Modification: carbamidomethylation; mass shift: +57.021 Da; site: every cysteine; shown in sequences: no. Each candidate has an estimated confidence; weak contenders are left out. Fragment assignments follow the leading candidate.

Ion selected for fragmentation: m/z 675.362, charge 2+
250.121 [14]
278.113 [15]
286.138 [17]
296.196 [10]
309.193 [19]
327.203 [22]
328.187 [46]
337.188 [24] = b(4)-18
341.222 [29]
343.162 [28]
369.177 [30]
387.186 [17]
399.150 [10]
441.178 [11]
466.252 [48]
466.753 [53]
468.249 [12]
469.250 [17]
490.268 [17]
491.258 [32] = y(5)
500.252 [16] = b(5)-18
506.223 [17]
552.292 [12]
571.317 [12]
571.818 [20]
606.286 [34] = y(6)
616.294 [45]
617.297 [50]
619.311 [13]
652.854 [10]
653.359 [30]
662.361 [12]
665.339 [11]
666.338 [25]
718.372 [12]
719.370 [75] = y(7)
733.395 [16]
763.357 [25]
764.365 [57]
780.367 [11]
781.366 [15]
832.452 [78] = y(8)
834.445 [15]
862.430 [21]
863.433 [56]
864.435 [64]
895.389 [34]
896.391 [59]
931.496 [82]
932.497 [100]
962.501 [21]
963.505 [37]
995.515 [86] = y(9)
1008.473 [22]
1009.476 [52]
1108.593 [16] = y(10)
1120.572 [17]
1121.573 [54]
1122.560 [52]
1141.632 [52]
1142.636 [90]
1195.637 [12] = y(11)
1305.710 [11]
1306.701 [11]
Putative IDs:
  GPSLYIIDASTGR (prob. 90%)
Modified residues: none; Formula: C59H96N16O20; Calculated monoisotopic mass: 1348.6987 Da; Cleavages seen: 7 of 12; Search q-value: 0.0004; Protein match: HD domain protein (MXAN_5950, Q1CZT6); Protein positions: 372-384; Precursor neutral mass: 1348.709 Da
Probably mixed in: VIDLNYYPIPTAASSNKR [z=3] - b(3) 328.187, y(6) 662.361, y(7) 733.395, y(8) 834.445, y(9) 931.496, y(11) 1141.632

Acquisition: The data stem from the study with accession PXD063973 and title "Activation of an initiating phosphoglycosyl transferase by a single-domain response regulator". The sample was prepared from Myxococcus xanthus DK 1622. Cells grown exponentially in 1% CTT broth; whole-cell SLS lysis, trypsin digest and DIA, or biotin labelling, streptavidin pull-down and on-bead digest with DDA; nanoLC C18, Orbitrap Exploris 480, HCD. Digestion enzyme: trypsin. Instrument and fragmentation method: Orbitrap Exploris 480, HCD.